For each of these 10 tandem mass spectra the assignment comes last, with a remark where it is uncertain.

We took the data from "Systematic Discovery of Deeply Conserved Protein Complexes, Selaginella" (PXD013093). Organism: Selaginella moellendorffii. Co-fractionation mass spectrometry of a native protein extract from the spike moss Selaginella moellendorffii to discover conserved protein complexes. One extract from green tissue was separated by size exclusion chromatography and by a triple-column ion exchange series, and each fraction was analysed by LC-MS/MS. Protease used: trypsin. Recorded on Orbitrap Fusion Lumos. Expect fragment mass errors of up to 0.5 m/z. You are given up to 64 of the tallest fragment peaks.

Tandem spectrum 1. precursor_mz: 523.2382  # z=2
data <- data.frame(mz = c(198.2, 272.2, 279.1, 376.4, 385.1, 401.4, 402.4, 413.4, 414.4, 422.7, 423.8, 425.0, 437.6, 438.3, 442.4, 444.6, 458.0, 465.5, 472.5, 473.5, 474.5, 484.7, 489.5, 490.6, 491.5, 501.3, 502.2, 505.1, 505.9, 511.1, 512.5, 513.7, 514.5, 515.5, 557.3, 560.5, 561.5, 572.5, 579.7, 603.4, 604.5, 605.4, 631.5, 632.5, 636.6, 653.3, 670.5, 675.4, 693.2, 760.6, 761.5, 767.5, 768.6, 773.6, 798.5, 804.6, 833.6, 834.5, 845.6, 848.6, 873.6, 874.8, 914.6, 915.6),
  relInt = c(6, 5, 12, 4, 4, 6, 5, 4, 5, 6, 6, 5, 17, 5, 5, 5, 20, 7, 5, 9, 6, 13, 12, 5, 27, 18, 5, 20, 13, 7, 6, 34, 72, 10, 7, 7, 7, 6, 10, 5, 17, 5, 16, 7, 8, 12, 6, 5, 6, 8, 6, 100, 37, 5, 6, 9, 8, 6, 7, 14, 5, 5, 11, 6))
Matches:
1. MM[+15.9949]YDIQTK | leaning, 75%
2. M[+15.9949]MYDIQTK | doubtful, 20%
Protein: Large ribosomal subunit protein uL23 N-terminal domain-containing protein (SELMODRAFT_271663, D8SKB2); Organism: Selaginella moellendorffii
Marked peaks (best match):
- b2, 279.1
- y3, 376.4
- b3, 442.4
- y7^2, 458.0
- y4-NH3, 472.5
- y4, 489.5
- y4 iso1, 490.6
- precursor-H2O^2, 514.5
- b4, 557.3
- y5, 604.5
- y5 iso1, 605.4
- b5, 670.5
- y6, 767.5
- y6 iso1, 768.6
- b6, 798.5
- y7, 914.6
- y7 iso1, 915.6

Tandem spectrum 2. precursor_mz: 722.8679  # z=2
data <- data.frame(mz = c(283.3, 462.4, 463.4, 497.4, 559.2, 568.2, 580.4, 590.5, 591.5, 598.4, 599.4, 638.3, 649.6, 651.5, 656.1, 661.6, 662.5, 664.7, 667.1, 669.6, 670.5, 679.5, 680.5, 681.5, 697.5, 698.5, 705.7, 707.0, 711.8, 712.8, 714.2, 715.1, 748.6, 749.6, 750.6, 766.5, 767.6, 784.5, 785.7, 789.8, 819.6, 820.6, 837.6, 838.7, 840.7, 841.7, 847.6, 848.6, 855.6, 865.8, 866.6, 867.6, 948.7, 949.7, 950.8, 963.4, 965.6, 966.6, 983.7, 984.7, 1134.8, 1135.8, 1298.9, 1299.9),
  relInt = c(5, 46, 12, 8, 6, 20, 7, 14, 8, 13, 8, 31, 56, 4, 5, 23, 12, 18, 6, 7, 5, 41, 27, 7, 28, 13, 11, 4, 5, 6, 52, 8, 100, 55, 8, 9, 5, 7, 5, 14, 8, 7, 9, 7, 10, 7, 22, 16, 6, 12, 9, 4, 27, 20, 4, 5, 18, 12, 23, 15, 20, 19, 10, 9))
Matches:
1. YFWTVSAQPAFK | confident, 99%
Mods: none; Theoretical neutral mass: 1443.7187 Da; Residues the ladder does not order: Y1-F2, P9-F11
Marked peaks:
- a2, 283.3
- y4, 462.4
- y4 iso1, 463.4
- b3, 497.4
- y10^2, 568.2
- b4-H2O, 580.4
- y5, 590.5
- b4, 598.4
- y6, 661.6
- y6 iso1, 662.5
- a5, 669.6
- b5-H2O, 679.5
- b5, 697.5
- b5 iso1, 698.5
- precursor-H2O^2, 714.2
- y7, 748.6
- y7 iso1, 749.6
- b6-H2O, 766.5
- b6-H2O iso1, 767.6
- b6, 784.5
- b7-H2O, 837.6
- b7-H2O iso1, 838.7
- y8, 847.6
- b7, 855.6
- y9, 948.7
- y9 iso1, 949.7
- b8-H2O, 965.6
- b8-H2O iso1, 966.6
- b8, 983.7
- b8 iso1, 984.7
- y10, 1134.8
- b11, 1298.9
- b11 iso1, 1299.9

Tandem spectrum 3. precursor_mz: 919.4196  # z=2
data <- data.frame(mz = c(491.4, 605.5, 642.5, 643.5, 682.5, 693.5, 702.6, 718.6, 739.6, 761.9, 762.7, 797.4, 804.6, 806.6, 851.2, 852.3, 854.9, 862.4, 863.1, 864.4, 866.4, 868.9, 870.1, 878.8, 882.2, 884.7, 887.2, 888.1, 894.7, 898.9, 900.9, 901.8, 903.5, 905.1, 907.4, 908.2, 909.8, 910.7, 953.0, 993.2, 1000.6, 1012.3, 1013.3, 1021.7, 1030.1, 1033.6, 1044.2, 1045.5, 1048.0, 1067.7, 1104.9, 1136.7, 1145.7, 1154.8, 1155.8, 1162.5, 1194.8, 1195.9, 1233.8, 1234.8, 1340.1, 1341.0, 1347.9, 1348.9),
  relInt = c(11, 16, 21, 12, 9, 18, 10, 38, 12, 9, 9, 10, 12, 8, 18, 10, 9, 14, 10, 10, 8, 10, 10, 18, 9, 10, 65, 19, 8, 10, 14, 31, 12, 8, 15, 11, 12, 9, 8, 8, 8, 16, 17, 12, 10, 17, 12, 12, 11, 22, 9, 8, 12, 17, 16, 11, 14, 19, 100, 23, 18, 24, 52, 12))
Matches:
1. TM[+15.9949]EINPDNTIM[+15.9949]EELR | confident, 99%
Mods: oxidation on M2 and oxidation on M11; Theoretical neutral mass: 1836.8234 Da; Protein: Histidine kinase/HSP90-like ATPase domain-containing protein (SELMODRAFT_151384, D8RZV0); Organism: Selaginella moellendorffii; Residues the ladder does not order: T1-I4, N8-T9, M11-R15
Marked peaks:
- b4, 491.4
- b5, 605.5
- y5, 693.5
- b6, 702.6
- y6, 806.6
- y8, 1021.7
- y9, 1136.7
- b10, 1145.7
- y10, 1233.8
- y10 iso1, 1234.8
- y11, 1347.9
- y11 iso1, 1348.9

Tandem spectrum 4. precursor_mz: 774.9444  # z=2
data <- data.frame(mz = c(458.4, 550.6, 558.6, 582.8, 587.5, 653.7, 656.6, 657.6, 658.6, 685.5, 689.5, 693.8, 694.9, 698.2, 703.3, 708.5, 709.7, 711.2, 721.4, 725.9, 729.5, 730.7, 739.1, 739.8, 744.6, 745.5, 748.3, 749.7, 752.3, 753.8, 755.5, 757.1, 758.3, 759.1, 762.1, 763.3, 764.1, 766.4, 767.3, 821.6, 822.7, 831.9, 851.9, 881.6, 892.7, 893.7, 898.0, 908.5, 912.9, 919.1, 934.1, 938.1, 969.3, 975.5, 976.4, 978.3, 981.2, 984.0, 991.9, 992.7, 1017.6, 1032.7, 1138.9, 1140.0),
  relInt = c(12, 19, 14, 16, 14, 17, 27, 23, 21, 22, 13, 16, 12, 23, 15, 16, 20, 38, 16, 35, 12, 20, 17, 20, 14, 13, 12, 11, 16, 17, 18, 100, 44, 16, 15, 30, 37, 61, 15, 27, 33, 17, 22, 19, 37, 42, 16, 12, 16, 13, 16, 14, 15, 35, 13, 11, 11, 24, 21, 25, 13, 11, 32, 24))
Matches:
1. SPLLFVAYAEGLIR | fairly confident, 90%
Mods: none; Theoretical neutral mass: 1547.8712 Da; Residues the ladder does not order: S1-L4, Y8-A9, G11-R14
Marked peaks:
- y4, 458.4
- b5, 558.6
- y5, 587.5
- precursor-H2O^2, 766.4
- y7, 821.6
- y8, 892.7
- y9, 991.9
- y10, 1138.9
- y10 iso1, 1140.0

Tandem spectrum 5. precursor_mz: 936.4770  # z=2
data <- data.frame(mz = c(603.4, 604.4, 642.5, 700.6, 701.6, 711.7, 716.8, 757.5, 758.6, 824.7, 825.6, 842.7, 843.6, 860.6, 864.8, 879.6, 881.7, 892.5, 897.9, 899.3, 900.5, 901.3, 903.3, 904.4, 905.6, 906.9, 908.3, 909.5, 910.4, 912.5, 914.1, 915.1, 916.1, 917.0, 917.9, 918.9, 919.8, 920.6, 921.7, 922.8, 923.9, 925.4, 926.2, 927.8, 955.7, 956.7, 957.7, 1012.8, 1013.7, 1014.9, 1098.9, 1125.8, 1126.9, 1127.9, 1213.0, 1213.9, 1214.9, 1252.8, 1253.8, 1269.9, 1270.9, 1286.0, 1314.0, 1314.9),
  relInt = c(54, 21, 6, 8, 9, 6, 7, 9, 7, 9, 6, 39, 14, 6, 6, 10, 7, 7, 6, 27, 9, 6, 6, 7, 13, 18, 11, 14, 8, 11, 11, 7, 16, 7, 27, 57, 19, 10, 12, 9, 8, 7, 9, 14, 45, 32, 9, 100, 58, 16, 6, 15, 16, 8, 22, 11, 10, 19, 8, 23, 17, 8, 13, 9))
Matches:
1. ASSEALTSIGPTGPGQTAAR | confident, 99%
Mods: none; Theoretical neutral mass: 1870.9385 Da; Residues the ladder does not order: A1-L6, P11-T12, G15-R20
Marked peaks:
- y6, 603.4
- y6 iso1, 604.4
- b7-H2O, 642.5
- y7, 700.6
- y8, 757.5
- b9-H2O, 842.7
- b9-H2O iso1, 843.6
- b9, 860.6
- b10, 917.9
- precursor-H2O^2, 927.8
- y10, 955.7
- y10 iso1, 956.7
- y11, 1012.8
- y11 iso1, 1013.7
- y12, 1125.8
- y13, 1213.0
- y13 iso1, 1213.9
- b14, 1269.9
- b14 iso1, 1270.9
- y14, 1314.0
- y14 iso1, 1314.9

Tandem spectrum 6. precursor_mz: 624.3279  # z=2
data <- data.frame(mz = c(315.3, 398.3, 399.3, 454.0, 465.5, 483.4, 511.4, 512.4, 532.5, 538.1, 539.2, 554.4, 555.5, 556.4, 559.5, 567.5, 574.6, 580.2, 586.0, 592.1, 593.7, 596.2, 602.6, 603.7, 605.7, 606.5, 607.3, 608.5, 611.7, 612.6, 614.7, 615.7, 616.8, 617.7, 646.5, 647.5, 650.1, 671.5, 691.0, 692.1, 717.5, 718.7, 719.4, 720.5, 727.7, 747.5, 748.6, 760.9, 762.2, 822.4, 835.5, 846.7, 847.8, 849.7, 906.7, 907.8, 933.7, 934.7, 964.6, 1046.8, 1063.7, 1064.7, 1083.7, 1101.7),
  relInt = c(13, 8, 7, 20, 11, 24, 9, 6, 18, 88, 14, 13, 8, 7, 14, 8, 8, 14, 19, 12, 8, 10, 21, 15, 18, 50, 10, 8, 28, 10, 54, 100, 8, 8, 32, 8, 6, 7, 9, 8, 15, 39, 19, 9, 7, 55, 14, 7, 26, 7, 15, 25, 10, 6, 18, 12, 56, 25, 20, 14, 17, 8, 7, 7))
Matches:
1. NSLSVTSPDSLK | confident, 99%
Mods: none; Theoretical neutral mass: 1246.6405 Da; Residues the ladder does not order: P8-L11
Marked peaks:
- b3, 315.3
- b5-H2O, 483.4
- y5, 559.5
- y11^2, 567.5
- b6, 602.6
- precursor-H2O^2, 615.7
- y6, 646.5
- y6 iso1, 647.5
- b7-H2O, 671.5
- y7, 747.5
- y7 iso1, 748.6
- y8, 846.7
- y8 iso1, 847.8
- y9, 933.7
- y9 iso1, 934.7
- y10, 1046.8
- b11-H2O, 1083.7
- b11, 1101.7

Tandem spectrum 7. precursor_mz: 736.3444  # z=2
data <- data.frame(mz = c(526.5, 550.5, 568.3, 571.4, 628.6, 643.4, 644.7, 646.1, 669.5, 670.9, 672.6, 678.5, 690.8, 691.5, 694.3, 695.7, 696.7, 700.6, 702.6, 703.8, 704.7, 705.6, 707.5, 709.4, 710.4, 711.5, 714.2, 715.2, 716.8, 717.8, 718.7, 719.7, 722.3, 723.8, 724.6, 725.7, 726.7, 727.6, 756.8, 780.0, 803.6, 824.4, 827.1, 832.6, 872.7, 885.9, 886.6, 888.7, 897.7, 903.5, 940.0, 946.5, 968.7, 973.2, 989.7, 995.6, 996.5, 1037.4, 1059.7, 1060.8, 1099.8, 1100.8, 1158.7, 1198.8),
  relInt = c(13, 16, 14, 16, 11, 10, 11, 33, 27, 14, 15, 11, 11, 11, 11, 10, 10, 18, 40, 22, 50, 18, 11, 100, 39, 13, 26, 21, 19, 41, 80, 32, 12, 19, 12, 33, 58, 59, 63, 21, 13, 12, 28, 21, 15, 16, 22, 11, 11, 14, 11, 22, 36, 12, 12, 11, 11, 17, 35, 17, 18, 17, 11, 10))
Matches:
1. SPEVLNYEM[+15.9949]VM[+15.9949]K | fairly confident, 90%
Mods: oxidation on M9 and oxidation on M11; Theoretical neutral mass: 1470.6735 Da; Residues the ladder does not order: S1-P2, E8-K12
Marked peaks:
- b5, 526.5
- y10^2, 644.7
- y5, 669.5
- precursor-H2O^2, 727.6
- b7, 803.6
- y6, 832.6
- y7, 946.5
- y8, 1059.7
- y8 iso1, 1060.8
- y9, 1158.7

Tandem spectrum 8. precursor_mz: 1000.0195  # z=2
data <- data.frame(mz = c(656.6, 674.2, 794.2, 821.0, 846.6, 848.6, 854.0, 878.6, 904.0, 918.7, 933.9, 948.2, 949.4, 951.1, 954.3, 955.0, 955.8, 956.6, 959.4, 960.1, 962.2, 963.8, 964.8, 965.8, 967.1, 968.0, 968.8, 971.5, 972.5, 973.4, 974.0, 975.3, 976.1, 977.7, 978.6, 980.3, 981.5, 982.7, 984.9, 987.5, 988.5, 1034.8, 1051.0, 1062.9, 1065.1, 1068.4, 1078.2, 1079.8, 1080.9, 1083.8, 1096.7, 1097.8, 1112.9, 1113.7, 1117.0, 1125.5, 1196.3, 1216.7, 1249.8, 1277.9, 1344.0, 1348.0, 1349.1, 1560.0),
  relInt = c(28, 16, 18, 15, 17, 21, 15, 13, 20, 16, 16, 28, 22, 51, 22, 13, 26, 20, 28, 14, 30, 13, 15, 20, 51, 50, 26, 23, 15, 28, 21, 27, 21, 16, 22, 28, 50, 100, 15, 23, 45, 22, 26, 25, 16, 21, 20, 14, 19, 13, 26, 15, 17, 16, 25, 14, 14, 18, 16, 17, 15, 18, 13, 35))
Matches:
1. IGAVVTTM[+15.9949]NPQNTPAEIAR | tentative, 60%
Marked peaks:
- y6, 656.6
- b10-H2O or y9-NH3, 982.7
- y10-NH3, 1079.8
- y10, 1096.7
- y10 iso1, 1097.8
- b13, 1344.0
- y14, 1560.0

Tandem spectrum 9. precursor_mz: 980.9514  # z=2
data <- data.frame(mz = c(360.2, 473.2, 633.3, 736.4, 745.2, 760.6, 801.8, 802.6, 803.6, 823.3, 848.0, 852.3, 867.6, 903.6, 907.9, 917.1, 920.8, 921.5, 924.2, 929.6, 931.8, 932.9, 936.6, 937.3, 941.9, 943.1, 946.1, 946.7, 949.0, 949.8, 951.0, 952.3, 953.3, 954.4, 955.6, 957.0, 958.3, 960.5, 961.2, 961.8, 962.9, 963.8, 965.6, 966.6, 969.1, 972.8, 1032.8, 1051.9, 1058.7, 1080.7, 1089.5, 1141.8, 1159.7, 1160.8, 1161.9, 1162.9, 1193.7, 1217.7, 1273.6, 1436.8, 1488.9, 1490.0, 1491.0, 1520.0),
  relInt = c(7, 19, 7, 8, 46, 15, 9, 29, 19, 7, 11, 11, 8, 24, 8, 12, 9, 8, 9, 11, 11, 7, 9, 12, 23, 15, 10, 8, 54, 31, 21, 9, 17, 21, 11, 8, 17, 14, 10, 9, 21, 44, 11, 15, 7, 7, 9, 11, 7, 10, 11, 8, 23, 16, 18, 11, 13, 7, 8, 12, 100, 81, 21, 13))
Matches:
1. TEEIPTEEETPQVEDSK | fairly confident, 90%
Mods: none; Theoretical neutral mass: 1959.8797 Da; Protein: Uncharacterized protein (SELMODRAFT_443333, D8S0I6); Organism: Selaginella moellendorffii; Residues the ladder does not order: T1-E3, P5-E7, P11-K17
Marked peaks:
- b3, 360.2
- b4, 473.2
- y13^2, 745.2
- y14^2, 801.8
- y7, 802.6
- y7 iso1, 803.6
- y8, 903.6
- b8, 929.6
- y9, 1032.8
- b9, 1058.7
- b10-H2O, 1141.8
- b10, 1159.7
- b10 iso1, 1160.8
- y10, 1161.9
- y10 iso1, 1162.9
- y13, 1488.9
- y13 iso1, 1490.0

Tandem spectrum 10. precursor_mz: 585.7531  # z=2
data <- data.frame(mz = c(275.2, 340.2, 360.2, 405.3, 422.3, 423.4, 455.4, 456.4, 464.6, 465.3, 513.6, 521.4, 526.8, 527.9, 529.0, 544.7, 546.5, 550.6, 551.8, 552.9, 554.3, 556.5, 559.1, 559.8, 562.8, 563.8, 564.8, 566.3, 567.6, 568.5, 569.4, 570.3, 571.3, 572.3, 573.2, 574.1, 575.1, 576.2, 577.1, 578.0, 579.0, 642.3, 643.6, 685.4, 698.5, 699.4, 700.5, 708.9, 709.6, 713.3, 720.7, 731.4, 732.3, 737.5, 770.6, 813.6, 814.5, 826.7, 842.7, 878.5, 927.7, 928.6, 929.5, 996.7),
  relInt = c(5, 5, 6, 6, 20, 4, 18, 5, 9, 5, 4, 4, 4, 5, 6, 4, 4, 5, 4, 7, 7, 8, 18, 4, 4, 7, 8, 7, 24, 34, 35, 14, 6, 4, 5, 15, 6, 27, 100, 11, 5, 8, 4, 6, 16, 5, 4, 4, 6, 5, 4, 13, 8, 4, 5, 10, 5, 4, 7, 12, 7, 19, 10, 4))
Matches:
1. ELDDEFM[+15.9949]QK | confident, 99%
Mods: oxidation on M7; Theoretical neutral mass: 1169.4911 Da; Residues the ladder does not order: Q8-K9
Marked peaks:
- y2, 275.2
- b3-H2O, 340.2
- y3-NH3, 405.3
- y3, 422.3
- y3 iso1, 423.4
- b4-H2O, 455.4
- b4-H2O iso1, 456.4
- y8^2, 521.4
- y4, 569.4
- y4 iso1, 570.3
- precursor-H2O^2, 577.1
- y5, 698.5
- y5 iso1, 699.4
- b6-H2O, 731.4
- y6, 813.6
- y6 iso1, 814.5
- b7-H2O, 878.5
- y7, 928.6
- y7 iso1, 929.5